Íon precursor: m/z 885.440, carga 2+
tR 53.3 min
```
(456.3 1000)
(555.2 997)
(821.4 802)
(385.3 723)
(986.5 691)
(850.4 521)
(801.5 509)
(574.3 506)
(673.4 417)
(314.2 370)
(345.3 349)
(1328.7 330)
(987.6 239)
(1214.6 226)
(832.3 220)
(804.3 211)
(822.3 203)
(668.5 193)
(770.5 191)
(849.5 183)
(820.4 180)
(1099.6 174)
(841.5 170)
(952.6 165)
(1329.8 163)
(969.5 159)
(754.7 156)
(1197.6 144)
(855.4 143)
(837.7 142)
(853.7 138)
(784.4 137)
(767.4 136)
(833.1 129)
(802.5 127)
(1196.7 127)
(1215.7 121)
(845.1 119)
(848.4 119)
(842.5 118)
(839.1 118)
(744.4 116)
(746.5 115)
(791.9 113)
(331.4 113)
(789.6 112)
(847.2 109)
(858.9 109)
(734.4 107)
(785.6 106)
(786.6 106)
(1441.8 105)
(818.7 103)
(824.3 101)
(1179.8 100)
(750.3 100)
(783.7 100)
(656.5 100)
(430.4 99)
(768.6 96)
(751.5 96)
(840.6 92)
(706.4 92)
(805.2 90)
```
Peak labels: 574.3 is y4; 673.4 is y5; 801.5 is y6; 986.5 is y8; 1099.6 is y9; 1214.6 is y10; 1328.7 is y11; 1441.8 is y12; 850.4 is y14(2+); 784.4 is b7; 969.5 is b9; 1196.7 is b11; 1197.6 is y10-NH3; 767.4 is b7-NH3; 802.5 is y6 isotope; 987.6 is y8 isotope; 1215.7 is y10 isotope; 1329.8 is y11 isotope
Interpretation: AQEINDLNAQVND[Carbamidomethyl]LR (60%)

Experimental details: The material is from Drosophila melanogaster. Sample details: material: brain (adult neurons); genotype: elavGS-driven polyPR (90-100 repeats) with GSTAP tag; treatment: bait: polyPR; extract: tandem affinity purification (GSTAP). The proteins underwent trypsin digestion. Which instrument and fragmentation? LTQ Orbitrap Velos and CID. MS2 resolution: low (0.5 m/z tolerance).